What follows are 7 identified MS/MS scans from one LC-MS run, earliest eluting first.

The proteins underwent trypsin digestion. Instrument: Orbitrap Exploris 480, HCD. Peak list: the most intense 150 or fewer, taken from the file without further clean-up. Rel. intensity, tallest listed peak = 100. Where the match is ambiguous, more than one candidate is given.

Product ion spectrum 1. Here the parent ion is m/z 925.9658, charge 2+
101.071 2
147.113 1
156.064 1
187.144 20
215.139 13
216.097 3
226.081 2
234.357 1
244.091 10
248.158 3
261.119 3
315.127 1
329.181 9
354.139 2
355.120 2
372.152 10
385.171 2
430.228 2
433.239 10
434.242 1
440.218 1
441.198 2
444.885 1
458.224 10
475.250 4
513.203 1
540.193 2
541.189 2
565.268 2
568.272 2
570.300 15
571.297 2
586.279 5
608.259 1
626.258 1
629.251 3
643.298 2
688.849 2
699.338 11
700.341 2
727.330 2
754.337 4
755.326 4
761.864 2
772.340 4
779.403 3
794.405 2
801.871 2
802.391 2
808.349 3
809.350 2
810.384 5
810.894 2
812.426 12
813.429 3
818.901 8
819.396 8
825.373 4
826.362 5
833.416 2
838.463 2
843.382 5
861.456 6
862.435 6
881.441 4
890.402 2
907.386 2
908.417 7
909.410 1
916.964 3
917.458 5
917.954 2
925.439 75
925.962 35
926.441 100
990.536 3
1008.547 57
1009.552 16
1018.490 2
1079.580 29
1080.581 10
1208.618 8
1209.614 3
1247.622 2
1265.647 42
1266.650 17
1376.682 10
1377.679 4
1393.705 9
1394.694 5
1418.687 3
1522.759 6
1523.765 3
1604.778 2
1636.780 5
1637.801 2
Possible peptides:
1) TINEQGEAPVLEHGQTK (99%)
Modified residues: none
Stretches of unproven order: T1-I2, P9-V10, G14-Q15
Peak annotations: 1008.547 y9; 1265.647 y12; 925.962 parent^2; 1079.580 y10; 187.144 a2; 1266.650 y12 13C; 1009.552 y9 13C; 570.300 y5; 215.139 b2; 812.426 y7; 699.338 y6; 244.091 internal NE; 458.224 b4; 433.239 y4; 1376.682 y13-17; 372.152 internal NEQ; 1080.581 y10 13C; 329.181 b3; 1393.705 y13; 1208.618 y11; 818.901 y15^2; 819.396 y15^2 13C; 1522.759 y14; 1636.780 y15; 826.362 b8-17; 586.279 b5; 810.384 y15-17^2; 843.382 b8; 917.458 parent-17^2; 825.373 b8-18; 1377.679 y13-17 13C; 754.337 b7-18; 755.326 b7-17; 772.340 b7; 1418.687 b13; 1523.765 y14 13C; 813.429 y7 13C; 248.158 y2; 916.964 parent-18^2; 216.097 internal NE-28; 1209.614 y11 13C; 990.536 y9-18; 226.081 internal NE-18; 430.228 a4; 688.849 y13-17^2; 643.298 b6; 1247.622 y12-18; 441.198 b4-17; 354.139 internal NEQ-18; 802.391 b15^2; 700.341 y6 13C; 761.864 y14^2; 568.272 b5-18; 101.071 imm. Q; 794.405 y7-18; 917.954 parent-17^2 13C; 147.113 y1; 434.242 y4 13C; 440.218 b4-18; 315.127 internal EQG

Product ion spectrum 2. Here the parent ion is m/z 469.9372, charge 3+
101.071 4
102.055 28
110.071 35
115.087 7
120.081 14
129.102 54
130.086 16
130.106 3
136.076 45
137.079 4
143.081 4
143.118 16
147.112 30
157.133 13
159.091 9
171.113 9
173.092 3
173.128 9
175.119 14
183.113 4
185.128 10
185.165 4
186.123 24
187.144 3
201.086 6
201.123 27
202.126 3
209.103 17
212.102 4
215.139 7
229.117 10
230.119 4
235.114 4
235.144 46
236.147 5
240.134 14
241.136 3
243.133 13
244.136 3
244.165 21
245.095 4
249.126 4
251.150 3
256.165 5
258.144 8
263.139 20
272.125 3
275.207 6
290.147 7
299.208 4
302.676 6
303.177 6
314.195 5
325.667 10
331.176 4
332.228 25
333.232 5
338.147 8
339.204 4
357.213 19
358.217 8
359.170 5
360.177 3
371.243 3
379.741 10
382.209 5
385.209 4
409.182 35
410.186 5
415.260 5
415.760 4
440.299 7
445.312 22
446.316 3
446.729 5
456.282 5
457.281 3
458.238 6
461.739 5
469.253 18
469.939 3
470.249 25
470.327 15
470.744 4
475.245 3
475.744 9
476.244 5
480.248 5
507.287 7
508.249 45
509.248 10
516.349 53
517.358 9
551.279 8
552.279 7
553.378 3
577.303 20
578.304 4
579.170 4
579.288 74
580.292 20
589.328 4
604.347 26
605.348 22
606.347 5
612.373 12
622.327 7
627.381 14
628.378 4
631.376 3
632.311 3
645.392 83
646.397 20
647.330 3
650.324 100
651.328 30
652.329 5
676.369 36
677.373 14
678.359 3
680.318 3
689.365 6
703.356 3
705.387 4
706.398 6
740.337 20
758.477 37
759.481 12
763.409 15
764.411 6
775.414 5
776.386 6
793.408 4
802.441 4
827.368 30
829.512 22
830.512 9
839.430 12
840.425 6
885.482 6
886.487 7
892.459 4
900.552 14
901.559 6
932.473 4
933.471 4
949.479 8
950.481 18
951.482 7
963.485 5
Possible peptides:
1) HAEAVAALEAIGKK (99%)
Modified residues: none
Stretches of unproven order: H1-A2
Peak annotations: 650.324 b7; 645.392 y6; 579.288 b6; 129.102 y1-18; 516.349 y5; 508.249 b5; 758.477 y7; 110.071 imm. H; 409.182 b4; 651.328 b7 13C; 147.112 y1; 102.055 imm. E; 332.228 y3; 186.123 internal GK; 445.312 y4; 829.512 y8; 580.292 b6 13C; 646.397 y6 13C; 209.103 b2; 130.086 y1-17; 143.118 internal AV-28; 763.409 b8; 627.381 y6-18; 900.552 y9; 157.133 internal AL-28; 243.133 internal LE; 759.481 y7 13C; 509.248 b5 13C; 379.741 y7^2; 185.128 internal AL; 325.667 b7^2; 171.113 internal AV; 830.512 y8 13C; 338.147 b3; 290.147 b6^2; 622.327 a7; 115.087 internal AA-28; 215.139 internal LE-28; 764.411 b8 13C; 275.207 y2; 901.559 y9 13C; 201.086 internal AE; 314.195 y6-18^2; 415.260 y8^2; 410.186 b4 13C; 382.209 b8^2; 446.729 b9^2; 963.485 b10; 256.165 internal AAL; 333.232 y3 13C; 652.329 b7 13C2; 385.209 internal AALE; 892.459 b9; 299.208 internal IGK; 143.081 internal AA; 415.760 y8^2 13C; 272.125 internal AEA; 632.311 b7-18; 173.092 internal AE-28; 130.106 y1-18 13C; 446.316 y4 13C; 469.939 parent^3; 244.136 internal LE 13C
Further peaks fit a co-eluting peptide: VEKVPM(ox)TPGGFVK [z=3] - 229.117 b2; 357.213 b3; 456.282 b4; 604.347 y6; 705.387 y7; 949.479 y9

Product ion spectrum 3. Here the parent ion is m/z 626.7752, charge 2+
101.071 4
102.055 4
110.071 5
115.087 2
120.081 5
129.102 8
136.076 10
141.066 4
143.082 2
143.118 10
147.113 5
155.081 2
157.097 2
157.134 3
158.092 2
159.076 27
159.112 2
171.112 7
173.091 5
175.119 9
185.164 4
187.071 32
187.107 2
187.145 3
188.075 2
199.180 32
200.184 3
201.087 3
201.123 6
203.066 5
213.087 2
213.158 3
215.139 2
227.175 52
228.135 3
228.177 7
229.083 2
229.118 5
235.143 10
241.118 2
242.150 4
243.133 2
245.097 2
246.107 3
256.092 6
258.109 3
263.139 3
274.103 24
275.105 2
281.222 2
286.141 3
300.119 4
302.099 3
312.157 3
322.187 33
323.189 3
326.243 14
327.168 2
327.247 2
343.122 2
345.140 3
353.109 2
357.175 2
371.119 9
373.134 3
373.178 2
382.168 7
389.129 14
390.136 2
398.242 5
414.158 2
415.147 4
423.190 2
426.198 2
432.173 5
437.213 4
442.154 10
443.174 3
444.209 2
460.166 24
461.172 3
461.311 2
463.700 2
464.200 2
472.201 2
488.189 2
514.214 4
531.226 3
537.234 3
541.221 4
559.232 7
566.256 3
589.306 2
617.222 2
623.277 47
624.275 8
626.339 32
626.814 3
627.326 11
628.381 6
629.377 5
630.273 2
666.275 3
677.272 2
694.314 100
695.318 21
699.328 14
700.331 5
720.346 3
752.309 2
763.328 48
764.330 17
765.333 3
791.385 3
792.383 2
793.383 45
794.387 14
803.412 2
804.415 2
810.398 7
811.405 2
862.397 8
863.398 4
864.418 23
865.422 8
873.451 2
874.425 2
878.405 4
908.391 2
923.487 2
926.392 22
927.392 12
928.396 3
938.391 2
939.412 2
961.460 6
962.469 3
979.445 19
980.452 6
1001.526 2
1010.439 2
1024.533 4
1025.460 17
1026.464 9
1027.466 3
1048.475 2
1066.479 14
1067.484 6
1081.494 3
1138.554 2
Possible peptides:
1) DASDAVAGEDFR (99%)
Modified residues: none
Stretches of unproven order: D1-A2
Peak annotations: 694.314 y6; 623.277 y5; 793.383 y7; 322.187 y2; 187.071 b2; 159.076 a2; 460.166 b5; 274.103 b3; 864.418 y8; 695.318 y6 13C; 979.445 y9; 1066.479 y10; 389.129 b4; 794.387 y7 13C; 442.154 b5-18; 143.118 internal AV-28; 371.119 b4-18; 175.119 y1; 865.422 y8 13C; 624.275 y5 13C; 171.112 internal AV; 559.232 b6; 256.092 b3-18; 1067.484 y10 13C; 980.452 y9 13C; 432.173 a5; 203.066 internal SD; 120.081 imm. F; 437.213 y3; 102.055 imm. E; 541.221 b6-18; 242.150 internal AVA; 461.172 b5 13C; 345.140 internal ASDA; 286.141 internal DAV; 566.256 y4; 258.109 internal AGE; 323.189 y2 13C; 228.135 internal VAG; 373.134 internal AGED; 246.107 a3; 302.099 internal GED; 390.136 b4 13C; 158.092 y1-17; 357.175 internal DAVA; 188.075 b2 13C; 275.105 b3 13C; 630.273 b7; 1048.475 y10-18
Further peaks fit a co-eluting peptide: LLVYPENM(ox)EK [z=2] - 147.113 y1; 227.175 b2; 326.243 b3; 423.190 y3; 537.234 y4; 666.275 y5; 763.328 y6; 926.392 y7; 1025.460 y8

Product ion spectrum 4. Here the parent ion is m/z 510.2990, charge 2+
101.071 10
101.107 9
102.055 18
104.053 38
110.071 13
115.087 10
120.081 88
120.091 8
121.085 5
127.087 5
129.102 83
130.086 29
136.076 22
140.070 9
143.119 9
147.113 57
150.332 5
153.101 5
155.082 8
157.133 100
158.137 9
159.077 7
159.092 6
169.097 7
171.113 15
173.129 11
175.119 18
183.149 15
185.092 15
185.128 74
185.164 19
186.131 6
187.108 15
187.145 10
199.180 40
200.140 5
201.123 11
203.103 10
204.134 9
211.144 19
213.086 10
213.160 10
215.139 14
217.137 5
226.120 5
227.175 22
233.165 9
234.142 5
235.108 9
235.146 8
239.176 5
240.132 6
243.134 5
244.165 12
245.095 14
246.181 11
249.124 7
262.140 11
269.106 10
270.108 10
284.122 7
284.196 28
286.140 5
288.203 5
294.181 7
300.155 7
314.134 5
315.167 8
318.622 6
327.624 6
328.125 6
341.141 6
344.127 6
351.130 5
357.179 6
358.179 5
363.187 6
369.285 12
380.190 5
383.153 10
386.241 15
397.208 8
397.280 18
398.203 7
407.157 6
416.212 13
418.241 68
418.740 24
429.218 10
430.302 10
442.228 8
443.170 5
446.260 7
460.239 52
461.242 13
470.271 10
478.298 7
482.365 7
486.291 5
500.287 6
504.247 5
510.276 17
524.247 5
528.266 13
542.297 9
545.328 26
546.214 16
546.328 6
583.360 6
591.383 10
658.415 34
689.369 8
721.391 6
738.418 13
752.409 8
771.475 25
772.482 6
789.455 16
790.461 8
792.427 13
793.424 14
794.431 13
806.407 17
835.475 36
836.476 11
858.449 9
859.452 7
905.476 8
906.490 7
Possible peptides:
1) IAPM(ox)IALFK (99%)
Modified residues: oxidation on M4
Stretches of unproven order: I1-A2, A6-L7
Peak annotations: 157.133 a2; 120.081 imm. F; 129.102 y1-18; 185.128 b2; 418.241 y7^2; 147.113 y1; 104.053 imm. M; 835.475 y7; 130.086 y1-17; 771.475 y7-64; 418.740 y7^2 13C; 386.241 y7-64^2; 738.418 y6; 836.476 y7 13C; 591.383 y5; 429.218 b4; 542.297 b5; 101.107 imm. K; 158.137 a2 13C; 689.369 internal PM(ox)IALF; 294.181 y2; 478.298 y4; 186.131 b2 13C; 772.482 y7-64 13C; 721.391 y6-17; 121.085 imm. F 13C; 358.179 internal PM(ox)I

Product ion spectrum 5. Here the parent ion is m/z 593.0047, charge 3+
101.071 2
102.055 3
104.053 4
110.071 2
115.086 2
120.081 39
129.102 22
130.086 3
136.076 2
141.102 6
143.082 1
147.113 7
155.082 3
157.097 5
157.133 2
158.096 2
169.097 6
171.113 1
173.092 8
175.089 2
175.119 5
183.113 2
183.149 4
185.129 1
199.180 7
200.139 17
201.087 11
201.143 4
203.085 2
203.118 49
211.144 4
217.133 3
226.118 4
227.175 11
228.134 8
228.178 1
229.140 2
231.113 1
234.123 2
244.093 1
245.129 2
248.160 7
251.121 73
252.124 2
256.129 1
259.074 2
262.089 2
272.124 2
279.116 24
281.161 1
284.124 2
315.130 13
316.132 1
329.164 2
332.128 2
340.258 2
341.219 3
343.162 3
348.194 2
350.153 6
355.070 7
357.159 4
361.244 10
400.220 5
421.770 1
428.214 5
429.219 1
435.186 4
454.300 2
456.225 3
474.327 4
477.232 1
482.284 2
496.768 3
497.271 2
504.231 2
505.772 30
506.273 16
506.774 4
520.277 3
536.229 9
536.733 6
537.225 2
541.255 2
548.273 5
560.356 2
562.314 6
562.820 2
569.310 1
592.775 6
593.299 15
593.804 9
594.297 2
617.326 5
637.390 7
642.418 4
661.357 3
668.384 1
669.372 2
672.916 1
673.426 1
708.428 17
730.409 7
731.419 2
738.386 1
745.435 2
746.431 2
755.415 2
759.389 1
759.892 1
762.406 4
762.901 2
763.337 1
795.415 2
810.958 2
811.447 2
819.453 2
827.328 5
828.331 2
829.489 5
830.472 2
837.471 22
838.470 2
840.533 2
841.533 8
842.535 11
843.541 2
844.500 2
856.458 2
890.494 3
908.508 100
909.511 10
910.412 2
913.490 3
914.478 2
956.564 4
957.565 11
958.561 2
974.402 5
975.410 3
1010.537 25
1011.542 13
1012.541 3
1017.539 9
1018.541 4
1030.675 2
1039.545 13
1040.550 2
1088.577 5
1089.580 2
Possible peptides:
1) AENILLIPGTSSVGHLR (90%)
Modified residues: none
Stretches of unproven order: A1-E2, S12-V13, G14-L16
Peak annotations: 505.772 y10^2; 1010.537 y10; 506.273 y10^2 13C; 1011.542 y10 13C; 315.130 b3; 201.087 b2; 173.092 a2; 562.314 y11^2; 400.220 a4; 175.119 y1; 428.214 b4; 506.774 y10^2 13C2; 913.490 y9; 496.768 y10-18^2; 102.055 imm. E; 1012.541 y10 13C2; 482.284 y4; 562.820 y11^2 13C; 755.415 y7; 497.271 y10-18^2 13C; 856.458 y8; 110.071 imm. H; 668.384 y6; 738.386 y7-17; 429.219 b4 13C; 316.132 b3 13C
Further peaks fit a co-eluting peptide: FMAEAYILTK [z=2] - 147.113 y1; 248.160 y2; 279.116 b2; 350.153 b3; 361.244 y3; 474.327 y4; 637.390 y5; 708.428 y6; 837.471 y7; 908.508 y8; 1039.545 y9

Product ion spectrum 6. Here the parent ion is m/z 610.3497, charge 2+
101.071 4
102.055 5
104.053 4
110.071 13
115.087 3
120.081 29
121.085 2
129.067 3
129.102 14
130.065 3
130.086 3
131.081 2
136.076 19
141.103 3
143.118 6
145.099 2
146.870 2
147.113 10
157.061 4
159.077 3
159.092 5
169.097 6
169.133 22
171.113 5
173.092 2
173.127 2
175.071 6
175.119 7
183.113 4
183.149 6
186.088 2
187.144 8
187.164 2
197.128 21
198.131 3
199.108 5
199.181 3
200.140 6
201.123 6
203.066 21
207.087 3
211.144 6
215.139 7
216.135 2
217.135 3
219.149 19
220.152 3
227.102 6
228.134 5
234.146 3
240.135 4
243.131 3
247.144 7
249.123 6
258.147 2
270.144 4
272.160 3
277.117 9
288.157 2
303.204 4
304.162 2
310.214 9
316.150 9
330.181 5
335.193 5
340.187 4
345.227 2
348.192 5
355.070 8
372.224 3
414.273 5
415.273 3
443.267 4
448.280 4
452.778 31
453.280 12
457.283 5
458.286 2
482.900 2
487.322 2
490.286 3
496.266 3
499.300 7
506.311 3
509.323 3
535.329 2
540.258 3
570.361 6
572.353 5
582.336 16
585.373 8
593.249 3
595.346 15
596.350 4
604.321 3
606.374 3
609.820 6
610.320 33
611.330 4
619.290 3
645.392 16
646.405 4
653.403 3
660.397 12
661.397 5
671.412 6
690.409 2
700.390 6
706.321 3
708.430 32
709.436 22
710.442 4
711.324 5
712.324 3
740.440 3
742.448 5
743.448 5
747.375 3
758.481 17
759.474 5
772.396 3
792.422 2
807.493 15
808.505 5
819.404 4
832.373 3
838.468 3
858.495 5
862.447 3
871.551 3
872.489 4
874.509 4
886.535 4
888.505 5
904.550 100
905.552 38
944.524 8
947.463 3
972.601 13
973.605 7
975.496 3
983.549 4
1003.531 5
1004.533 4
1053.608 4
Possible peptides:
1) SDIPVIFLTSK (99%)
Modified residues: none
Stretches of unproven order: S1-D2
Peak annotations: 904.550 y8; 905.552 y8 13C; 708.430 y6; 452.778 y8^2; 120.081 imm. F; 709.436 y6 13C; 203.066 b2; 595.346 y5; 807.493 y7; 129.102 y1-18; 453.280 y8^2 13C; 147.113 y1; 310.214 internal IPV; 316.150 b3; 671.412 internal PVIFLT; 175.071 a2; 457.283 internal PVIF; 335.193 y3; 596.350 y5 13C; 710.442 y6 13C2; 448.280 y4; 886.535 y8-18; 509.323 y9^2; 234.146 y2; 130.086 y1-17; 458.286 internal PVIF 13C; 288.157 a3; 216.135 y2-18; 690.409 y6-18; 121.085 imm. F 13C

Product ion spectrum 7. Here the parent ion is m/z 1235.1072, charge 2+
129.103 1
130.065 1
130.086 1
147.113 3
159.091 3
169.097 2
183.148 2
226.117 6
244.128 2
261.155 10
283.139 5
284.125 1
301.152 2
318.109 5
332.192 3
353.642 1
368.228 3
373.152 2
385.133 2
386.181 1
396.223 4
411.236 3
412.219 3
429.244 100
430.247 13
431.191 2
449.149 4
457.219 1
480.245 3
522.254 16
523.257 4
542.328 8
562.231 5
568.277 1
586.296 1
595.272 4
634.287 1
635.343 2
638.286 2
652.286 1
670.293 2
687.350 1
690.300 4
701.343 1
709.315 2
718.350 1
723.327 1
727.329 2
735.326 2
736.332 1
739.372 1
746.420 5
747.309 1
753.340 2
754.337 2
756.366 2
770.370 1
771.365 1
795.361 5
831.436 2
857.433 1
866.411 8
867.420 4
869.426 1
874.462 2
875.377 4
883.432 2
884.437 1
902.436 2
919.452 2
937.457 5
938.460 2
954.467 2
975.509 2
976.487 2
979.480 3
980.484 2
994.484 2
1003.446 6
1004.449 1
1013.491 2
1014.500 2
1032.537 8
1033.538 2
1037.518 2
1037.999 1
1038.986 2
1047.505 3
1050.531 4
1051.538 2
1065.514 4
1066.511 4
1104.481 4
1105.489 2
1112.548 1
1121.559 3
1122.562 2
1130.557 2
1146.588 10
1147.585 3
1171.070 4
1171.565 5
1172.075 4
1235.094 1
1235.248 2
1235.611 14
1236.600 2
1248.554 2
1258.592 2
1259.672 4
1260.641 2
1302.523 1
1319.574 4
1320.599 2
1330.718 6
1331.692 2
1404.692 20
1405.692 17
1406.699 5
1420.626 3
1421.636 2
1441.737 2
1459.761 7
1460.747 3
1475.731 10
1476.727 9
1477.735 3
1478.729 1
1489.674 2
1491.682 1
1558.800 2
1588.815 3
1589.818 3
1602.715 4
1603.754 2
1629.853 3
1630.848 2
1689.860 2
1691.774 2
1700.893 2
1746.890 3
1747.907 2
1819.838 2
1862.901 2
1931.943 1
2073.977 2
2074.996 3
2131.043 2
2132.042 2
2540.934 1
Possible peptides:
1) GAPLGPDDGTIAPWAALAC(cam)LPYDK (99%)
Modified residues: carbamidomethylation on C19
Stretches of unproven order: G1-A2, P6-D8, P13-W14, P21-D23
Peak annotations: 1404.692 y12; 1405.692 y12 13C; 522.254 y4; 1475.731 y13; 1476.727 y13 13C; 866.411 y7; 1032.537 y9-18; 226.117 b3; 1171.565 y22^2 13C; 795.361 y6; 1406.699 y12 13C2; 1171.070 y22^2; 523.257 y4 13C; 595.272 internal PLGPDD; 396.223 b5; 1065.514 b12; 1066.511 b12 13C; 1050.531 y9; 1172.075 y22^2 13C2; 867.420 y7 13C; 1746.890 y16; 147.113 y1; 159.091 imm. W; 1477.735 y13 13C2; 480.245 internal PLGPD; 2074.996 y19 13C; 1589.818 y14 13C; 1047.505 b12-18; 979.480 y8; 1588.815 y14; 1121.559 y10; 368.228 a5; 994.484 b11; 635.343 y5; 385.133 internal GPDD; 1033.538 y9-18 13C; 1037.518 y19^2; 1122.562 y10 13C; 1747.907 y16 13C; 976.487 b11-18; 244.128 y2-18; 1051.538 y9 13C; 1689.860 y15; 2073.977 y19; 2132.042 y20 13C; 980.484 y8 13C; 2131.043 y20; 1478.729 y13 13C3; 129.103 y1-18; 130.086 y1-17; 723.327 b8
Further peaks fit a co-eluting peptide: AMDMIQGQQTSGATSIAQWAAVEALNGTQGFIPANK [z=3] - 261.155 y2; 318.109 b3; 332.192 y3; 429.244 y4; 449.149 b4; 542.328 y5; 562.231 b5; 746.420 y7; 875.377 b8; 1104.481 b10; 1146.588 y11; 1259.672 y12; 1319.574 b13; 1629.853 y16; 1691.774 b17; 1700.893 y17; 1819.838 b18